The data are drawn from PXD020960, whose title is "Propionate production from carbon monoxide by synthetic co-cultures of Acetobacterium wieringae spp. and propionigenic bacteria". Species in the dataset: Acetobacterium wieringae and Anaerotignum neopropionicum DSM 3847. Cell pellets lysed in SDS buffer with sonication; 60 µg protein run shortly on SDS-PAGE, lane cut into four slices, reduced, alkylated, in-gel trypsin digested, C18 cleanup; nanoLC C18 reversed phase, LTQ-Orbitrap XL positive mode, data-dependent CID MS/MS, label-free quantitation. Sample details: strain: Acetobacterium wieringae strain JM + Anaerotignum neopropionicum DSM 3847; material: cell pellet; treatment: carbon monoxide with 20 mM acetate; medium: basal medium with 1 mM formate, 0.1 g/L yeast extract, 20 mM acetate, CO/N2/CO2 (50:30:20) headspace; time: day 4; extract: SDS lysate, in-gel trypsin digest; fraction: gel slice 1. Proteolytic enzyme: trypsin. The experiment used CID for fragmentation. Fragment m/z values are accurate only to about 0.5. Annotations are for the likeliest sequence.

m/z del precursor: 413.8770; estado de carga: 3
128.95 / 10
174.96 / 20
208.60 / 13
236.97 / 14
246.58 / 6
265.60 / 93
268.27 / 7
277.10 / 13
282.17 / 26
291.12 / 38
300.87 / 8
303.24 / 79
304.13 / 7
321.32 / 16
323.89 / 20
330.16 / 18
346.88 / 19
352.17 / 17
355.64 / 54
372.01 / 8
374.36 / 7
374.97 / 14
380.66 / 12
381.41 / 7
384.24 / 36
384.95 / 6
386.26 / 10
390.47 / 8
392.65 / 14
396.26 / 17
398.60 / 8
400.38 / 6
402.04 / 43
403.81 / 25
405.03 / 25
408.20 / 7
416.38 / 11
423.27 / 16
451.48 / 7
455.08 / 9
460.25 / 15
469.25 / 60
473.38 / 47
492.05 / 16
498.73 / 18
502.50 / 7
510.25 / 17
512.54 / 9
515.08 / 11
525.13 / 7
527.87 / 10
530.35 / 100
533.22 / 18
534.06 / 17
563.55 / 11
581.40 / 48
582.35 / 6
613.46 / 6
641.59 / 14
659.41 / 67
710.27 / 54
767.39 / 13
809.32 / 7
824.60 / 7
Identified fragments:
y2 +QR: 303.24
y3 +L: 416.38
y4 +G: 473.38
y5 +G: 530.35
y5²⁺: 265.60
y6 +E: 659.41
y6²⁺: 330.16
b3 +KFM(+15.99): 423.27
b4 +S: 510.25
b5 +A: 581.40
b5²⁺: 291.12
b6 +E: 710.27
b6²⁺: 355.64
b7 +G: 767.39
b7²⁺: 384.24
b9²⁺ +GL: 469.25
b10²⁺ +Q: 533.22
y6-H2O²⁺: 321.32
y8-H2O²⁺: 400.38
b5-H2O²⁺: 282.17
b6-H2O²⁺: 346.88
b8-H2O²⁺: 403.81
b9-H2O²⁺: 460.25
b5+i: 582.35
Proposed peptides: {"KFM(+15.99)SAEGGLQR": "99%"}
PTMs: oxidation on M3 | Molecular formula: C52H86N16O17S | Theoretical neutral mass: 1238.6078 Da | Precursor mass error: +1.1 ppm | Matched intensity: 65% | Measured neutral mass: 1238.609 Da | Order not shown by the fragments: K1-M3